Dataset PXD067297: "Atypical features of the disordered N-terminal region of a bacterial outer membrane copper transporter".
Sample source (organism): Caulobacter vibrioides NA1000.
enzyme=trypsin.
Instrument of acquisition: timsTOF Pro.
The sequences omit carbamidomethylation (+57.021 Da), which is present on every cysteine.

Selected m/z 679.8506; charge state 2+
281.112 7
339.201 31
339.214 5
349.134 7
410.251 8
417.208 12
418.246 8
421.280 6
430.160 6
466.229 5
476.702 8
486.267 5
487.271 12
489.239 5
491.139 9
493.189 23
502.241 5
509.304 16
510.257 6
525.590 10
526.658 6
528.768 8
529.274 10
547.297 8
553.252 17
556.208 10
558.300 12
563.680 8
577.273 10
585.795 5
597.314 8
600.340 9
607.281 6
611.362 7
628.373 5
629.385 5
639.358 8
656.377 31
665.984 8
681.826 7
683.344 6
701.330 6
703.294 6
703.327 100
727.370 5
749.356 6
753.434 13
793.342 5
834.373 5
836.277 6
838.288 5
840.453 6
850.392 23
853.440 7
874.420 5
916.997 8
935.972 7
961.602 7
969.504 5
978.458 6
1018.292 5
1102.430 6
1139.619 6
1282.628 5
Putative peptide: AVPIQFPIGSESN (very high, 99%)
Molecular formula: C61H95N15O20 | Calculated mass: 1357.6878 Da | Precursor mass error: -0.8 ppm | Backbone bonds with an ion: 7 of 12 | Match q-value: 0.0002 | Source protein: Elongation factor G (fusA, B8H414) | Position in protein: 159-171 | Species: Caulobacter vibrioides | Peptide ends: one end was not made by the enzyme | Residues the ladder does not order: A1-I4, G9-S10, S12-N13
Ion assignments:
281.112 7 unknown
339.201 31 internal PIQ
339.214 5 unknown
349.134 7 y3
410.251 8 unknown
417.208 12 unknown
418.246 8 unknown
421.280 6 unknown
430.160 6 unknown
466.229 5 unknown
476.702 8 unknown
486.267 5 unknown
487.271 12 unknown
489.239 5 unknown
491.139 9 unknown
493.189 23 y5
502.241 5 unknown
509.304 16 b5
510.257 6 unknown
525.590 10 unknown
526.658 6 unknown
528.768 8 unknown
529.274 10 unknown
547.297 8 unknown
553.252 17 unknown
556.208 10 unknown
558.300 12 unknown
563.680 8 unknown
577.273 10 unknown
585.795 5 unknown
597.314 8 unknown
600.340 9 unknown
607.281 6 unknown
611.362 7 unknown
628.373 5 unknown
629.385 5 unknown
639.358 8 b6-NH3
656.377 31 b6
665.984 8 unknown
681.826 7 unknown
683.344 6 unknown
701.330 6 unknown
703.294 6 unknown
703.327 100 y7
727.370 5 unknown
749.356 6 unknown
753.434 13 b7
793.342 5 unknown
834.373 5 unknown
836.277 6 unknown
838.288 5 unknown
840.453 6 unknown
850.392 23 y8
853.440 7 unknown
874.420 5 unknown
916.997 8 unknown
935.972 7 unknown
961.602 7 unknown
969.504 5 unknown
978.458 6 y9
1018.292 5 unknown
1102.430 6 unknown
1139.619 6 b11
1282.628 5 unknown